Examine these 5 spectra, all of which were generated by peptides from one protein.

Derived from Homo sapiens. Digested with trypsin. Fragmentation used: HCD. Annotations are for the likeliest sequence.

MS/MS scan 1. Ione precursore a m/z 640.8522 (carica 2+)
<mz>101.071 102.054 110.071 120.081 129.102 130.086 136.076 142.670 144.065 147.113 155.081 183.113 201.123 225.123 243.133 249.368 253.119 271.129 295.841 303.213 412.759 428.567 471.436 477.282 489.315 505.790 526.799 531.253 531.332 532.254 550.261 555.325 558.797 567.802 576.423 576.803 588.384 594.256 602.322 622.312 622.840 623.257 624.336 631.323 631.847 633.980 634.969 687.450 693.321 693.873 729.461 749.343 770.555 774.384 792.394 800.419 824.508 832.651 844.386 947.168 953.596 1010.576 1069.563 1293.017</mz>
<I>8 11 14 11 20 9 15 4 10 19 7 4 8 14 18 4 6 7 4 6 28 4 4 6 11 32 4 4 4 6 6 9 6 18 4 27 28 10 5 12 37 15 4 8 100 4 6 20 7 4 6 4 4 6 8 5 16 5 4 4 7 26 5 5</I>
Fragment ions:
  631.847 prec-H2O²⁺
  505.790 y9²⁺
  588.384 y5
  412.759 y7²⁺
  1010.576 y9
  687.450 y6
  129.102 y1-H2O
  147.113 y1
  567.802 b10²⁺
  243.133 a2
  824.508 y7
  110.071 H immonium
  489.315 y4
  102.054 E immonium
  594.256 b5
  144.065 a1
  555.325 y10²⁺
  130.086 y1-NH3
  792.394 b7
  693.321 b6
  271.129 b2
  774.384 b7-H2O
  558.797 b10-H2O²⁺
  253.119 b2-H2O
  303.213 y2
  477.282 y8²⁺
Top candidate: [+42.0106]-EVGEHVVSVRK - very strong, 99%

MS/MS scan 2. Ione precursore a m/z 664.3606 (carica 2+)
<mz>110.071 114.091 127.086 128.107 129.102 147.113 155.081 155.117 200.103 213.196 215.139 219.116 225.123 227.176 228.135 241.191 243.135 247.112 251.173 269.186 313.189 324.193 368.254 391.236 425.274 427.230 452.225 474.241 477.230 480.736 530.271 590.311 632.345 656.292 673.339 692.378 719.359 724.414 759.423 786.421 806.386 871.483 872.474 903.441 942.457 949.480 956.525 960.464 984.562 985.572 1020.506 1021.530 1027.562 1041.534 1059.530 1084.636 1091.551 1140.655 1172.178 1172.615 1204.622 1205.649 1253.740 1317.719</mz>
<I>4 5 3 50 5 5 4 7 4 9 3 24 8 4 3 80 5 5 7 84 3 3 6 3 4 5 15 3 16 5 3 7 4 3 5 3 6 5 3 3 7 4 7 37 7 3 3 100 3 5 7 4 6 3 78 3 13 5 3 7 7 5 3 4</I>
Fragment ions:
  960.464 y10
  269.186 b2
  241.191 a2
  1059.530 y11
  128.107 a1
  903.441 y9
  477.230 y5
  452.225 y9²⁺
  225.123 internal EI-H2O
  806.386 y8
  1172.615 y12
  942.457 y10-H2O
  251.173 b2-H2O
  590.311 y6
  719.359 y7
  368.254 b3
  243.135 internal EI
  480.736 y10²⁺
  129.102 y1-H2O
  147.113 y1
  155.081 internal GP
  425.274 b4
  215.139 internal EI-CO
  530.271 y11²⁺
  127.086 internal GP-CO
Top candidate: [+42.0106]-ILVGPSEIGDASK - very strong, 99%

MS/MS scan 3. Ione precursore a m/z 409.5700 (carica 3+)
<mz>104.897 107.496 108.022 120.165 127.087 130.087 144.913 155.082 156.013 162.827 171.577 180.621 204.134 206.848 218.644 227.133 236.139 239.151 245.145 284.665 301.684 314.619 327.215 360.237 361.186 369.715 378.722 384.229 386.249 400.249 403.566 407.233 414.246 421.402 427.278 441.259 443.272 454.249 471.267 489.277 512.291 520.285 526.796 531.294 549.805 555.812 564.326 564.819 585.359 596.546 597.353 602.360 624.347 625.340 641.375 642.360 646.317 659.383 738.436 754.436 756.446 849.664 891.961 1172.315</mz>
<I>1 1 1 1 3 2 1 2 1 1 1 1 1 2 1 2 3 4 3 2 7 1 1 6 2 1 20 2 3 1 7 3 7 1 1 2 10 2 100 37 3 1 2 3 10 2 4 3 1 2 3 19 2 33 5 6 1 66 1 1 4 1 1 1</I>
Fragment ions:
  471.267 b5
  659.383 y6
  489.277 y4
  625.340 b7
  378.722 y7²⁺
  602.360 y5
  443.272 a5
  414.246 b4
  403.566 prec-H2O³⁺
  301.684 y5²⁺
  360.237 y3
  642.360 y6-NH3
  641.375 y6-H2O
  756.446 y7
  239.151 b2-NH3
  564.326 y11²⁺
  407.233 y8²⁺
  245.145 y4²⁺
  386.249 a4
  236.139 b5²⁺
  127.087 internal GP-CO
  512.291 b10²⁺
  155.082 internal GP
  555.812 y11-NH3²⁺
  227.133 b5-H2O²⁺
  454.249 b5-NH3
  284.665 b6²⁺
  130.087 y1-NH3
  327.215 b3
  180.621 y3²⁺
  369.715 b8²⁺
  738.436 b8
  204.134 y2
Top candidate: VRASGPGLERGK - very strong, 99%

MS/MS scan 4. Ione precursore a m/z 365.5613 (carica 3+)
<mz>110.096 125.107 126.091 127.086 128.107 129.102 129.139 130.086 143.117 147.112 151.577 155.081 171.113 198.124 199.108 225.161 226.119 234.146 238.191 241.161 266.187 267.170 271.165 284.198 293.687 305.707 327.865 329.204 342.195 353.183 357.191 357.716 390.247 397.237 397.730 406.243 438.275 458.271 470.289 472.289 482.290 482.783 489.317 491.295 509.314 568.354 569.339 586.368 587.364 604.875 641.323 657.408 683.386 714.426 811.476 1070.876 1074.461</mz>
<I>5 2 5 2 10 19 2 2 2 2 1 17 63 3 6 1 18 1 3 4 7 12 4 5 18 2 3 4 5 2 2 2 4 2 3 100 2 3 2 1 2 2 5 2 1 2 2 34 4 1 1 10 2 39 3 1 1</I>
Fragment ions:
  406.243 y8²⁺
  714.426 y7
  586.368 y5
  129.102 y1-H2O
  226.119 internal PGA
  293.687 y5²⁺
  155.081 internal PG
  267.170 b2-NH3
  657.408 y6
  128.107 a1
  266.187 b2-H2O
  489.317 y4
  284.198 b2
  329.204 y6²⁺
  390.247 y3
  271.165 y8³⁺
  397.730 y8-NH3²⁺
  811.476 y8
  357.716 y7²⁺
  470.289 y9²⁺
  127.086 internal PG-CO
  130.086 y1-NH3
  397.237 y8-H2O²⁺
  147.112 y1
  568.354 y5-H2O
  491.295 b5-H2O
  569.339 y5-NH3
  438.275 b4
  472.289 y4-NH3
  234.146 y2
  509.314 b5
Top candidate: [+42.0106]-LKPGAPVRSK - very strong, 99%

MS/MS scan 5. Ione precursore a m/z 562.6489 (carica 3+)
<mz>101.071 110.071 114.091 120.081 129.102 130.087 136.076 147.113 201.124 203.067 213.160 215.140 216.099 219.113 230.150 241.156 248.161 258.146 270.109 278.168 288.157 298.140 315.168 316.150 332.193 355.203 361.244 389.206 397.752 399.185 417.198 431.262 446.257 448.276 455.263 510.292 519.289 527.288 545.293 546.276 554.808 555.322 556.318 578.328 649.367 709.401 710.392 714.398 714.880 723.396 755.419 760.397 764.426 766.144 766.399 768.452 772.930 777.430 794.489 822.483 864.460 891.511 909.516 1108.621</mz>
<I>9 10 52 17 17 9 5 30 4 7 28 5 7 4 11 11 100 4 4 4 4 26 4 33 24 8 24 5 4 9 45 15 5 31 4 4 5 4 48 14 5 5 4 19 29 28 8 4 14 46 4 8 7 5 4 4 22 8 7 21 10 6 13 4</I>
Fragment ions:
  114.091 a1
  723.396 y14²⁺
  147.113 y1
  649.367 y6
  709.401 b7
  213.160 a2
  332.193 y3
  772.930 y15²⁺
  822.483 b8
  578.328 y5
  120.081 F immonium
  129.102 y1-H2O
  431.262 y4
  714.880 y14-NH3²⁺
  909.516 b9
  241.156 b2
  864.460 y8
  130.087 y1-NH3
  101.071 Q immonium
  355.203 b7²⁺
  760.397 y7-NH3
  777.430 y7
  216.099 internal SQ
  794.489 a8
  764.426 y15-NH3²⁺
  891.511 b9-H2O
  446.257 b9-H2O²⁺
  519.289 b10²⁺
  554.808 b11²⁺
  555.322 b5
  258.146 y2-NH3
  315.168 y3-NH3
  455.263 b9²⁺
  1108.621 b11
  219.113 internal AF
  510.292 b10-H2O²⁺
  714.398 y14-H2O²⁺
  201.124 internal VT
  278.168 b5²⁺
Top candidate: [+42.0106]-VVTRGPGLSQAFVGQK - very strong, 99%

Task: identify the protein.
Filamin-C (FLNC, Q14315).